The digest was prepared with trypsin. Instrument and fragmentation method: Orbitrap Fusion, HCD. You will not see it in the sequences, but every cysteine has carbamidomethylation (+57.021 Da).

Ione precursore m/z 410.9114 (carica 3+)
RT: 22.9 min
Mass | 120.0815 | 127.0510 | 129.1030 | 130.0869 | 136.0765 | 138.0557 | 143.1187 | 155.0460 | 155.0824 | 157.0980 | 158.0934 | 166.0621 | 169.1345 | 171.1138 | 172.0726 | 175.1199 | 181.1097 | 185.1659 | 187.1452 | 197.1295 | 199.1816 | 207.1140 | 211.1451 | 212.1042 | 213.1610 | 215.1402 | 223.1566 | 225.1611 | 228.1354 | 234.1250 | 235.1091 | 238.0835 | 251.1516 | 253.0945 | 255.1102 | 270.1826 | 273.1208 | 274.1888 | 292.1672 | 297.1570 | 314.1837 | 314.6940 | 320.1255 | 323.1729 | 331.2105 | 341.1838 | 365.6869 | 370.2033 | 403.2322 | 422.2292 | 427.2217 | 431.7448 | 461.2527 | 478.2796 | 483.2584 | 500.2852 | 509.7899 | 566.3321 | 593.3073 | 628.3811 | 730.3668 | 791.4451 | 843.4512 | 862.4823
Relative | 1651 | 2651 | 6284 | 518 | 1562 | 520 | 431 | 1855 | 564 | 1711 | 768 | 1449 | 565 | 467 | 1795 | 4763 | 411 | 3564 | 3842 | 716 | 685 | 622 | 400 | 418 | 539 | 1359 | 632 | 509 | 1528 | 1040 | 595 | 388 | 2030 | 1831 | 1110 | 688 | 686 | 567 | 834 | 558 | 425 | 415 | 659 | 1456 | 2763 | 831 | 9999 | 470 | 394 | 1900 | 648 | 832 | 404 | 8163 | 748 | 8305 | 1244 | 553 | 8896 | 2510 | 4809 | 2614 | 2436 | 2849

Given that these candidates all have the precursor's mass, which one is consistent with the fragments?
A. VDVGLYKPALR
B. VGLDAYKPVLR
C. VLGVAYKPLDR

C
Ion matches (b and y): 2 for A, 4 for B and 12 for C.

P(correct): 0.99
Assignments: y1 +R (175.1199) | y3 +LD (403.2322) | y4 +P (500.2852) | y5 +K (628.3811) | y5^2 (314.6940) | y6 +Y (791.4451) | y7 +A (862.4823) | y7^2 (431.7448) | y9^2 +GV (509.7899) | y10^2 +L (566.3321) | b2 +VL (213.1610) | b3 +G (270.1826) | y1-NH3 (158.0934) | y2-NH3 (273.1208) | y4-NH3 (483.2584) | a2 (185.1659) | int. GVA (228.1354) | Y immonium (136.0765)
Probable co-eluting peptide: GNTIIHDFGVR, 3+, precursor 410.22. Ions: b2 (172.0726) | y2 (274.1888) | y3 (331.2105) | y4 (478.2796) | y5 (593.3073) | y6 (730.3668) | y7 (843.4512)